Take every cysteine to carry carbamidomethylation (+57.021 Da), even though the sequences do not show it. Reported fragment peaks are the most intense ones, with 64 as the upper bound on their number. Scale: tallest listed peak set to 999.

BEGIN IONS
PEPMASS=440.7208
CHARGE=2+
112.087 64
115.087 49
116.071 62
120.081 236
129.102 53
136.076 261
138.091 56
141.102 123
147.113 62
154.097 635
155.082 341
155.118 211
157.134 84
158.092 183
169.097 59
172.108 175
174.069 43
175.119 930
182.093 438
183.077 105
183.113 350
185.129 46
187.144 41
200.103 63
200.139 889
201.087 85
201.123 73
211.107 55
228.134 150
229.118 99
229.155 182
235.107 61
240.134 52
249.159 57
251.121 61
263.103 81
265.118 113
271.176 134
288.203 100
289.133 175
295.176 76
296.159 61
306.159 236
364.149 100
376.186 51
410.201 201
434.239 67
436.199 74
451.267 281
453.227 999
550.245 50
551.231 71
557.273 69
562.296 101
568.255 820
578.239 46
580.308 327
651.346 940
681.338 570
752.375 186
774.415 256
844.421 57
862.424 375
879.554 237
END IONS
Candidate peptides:
#1 QALDFMR 0.99
PTMs: none | Formula: C38H61N11O11S | Matched intensity: 47% | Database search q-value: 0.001 | Observed mass: 879.427 Da
Fragment annotation:
112.09	imm(R-NH3)
120.08	imm(F)
157.13	internal-AL-CO
158.09	y1-NH3
172.11	a2
175.12	y1
182.09	b2-H2O
183.08	b2-NH3
185.13	internal-AL
200.10	b2
201.12	internal-LD-CO
229.12	internal-LD
235.11	internal-DF-CO
263.10	internal-DF
289.13	y2-NH3
295.18	b3-H2O
296.16	b3-NH3
306.16	y2
376.19	internal-LDF
410.20	b4-H2O
436.20	y3-NH3
453.23	y3
550.25	y4-H2O
551.23	y4-NH3
557.27	b5-H2O
568.26	y4
681.34	y5
752.38	y6

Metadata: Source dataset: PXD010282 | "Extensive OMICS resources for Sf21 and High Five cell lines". The study covers Spodoptera frugiperda and Trichoplusia ni. Sample conditions: strain: Sf21; material: cells; extract: tryptic peptides, high pH reversed-phase prefractionated; method: MaxQuant Andromeda peak list, HCD FTMS. Protein digestion was performed with trypsin. Where isotope peaks gave a fragment's charge, it was converted to its singly charged m/z.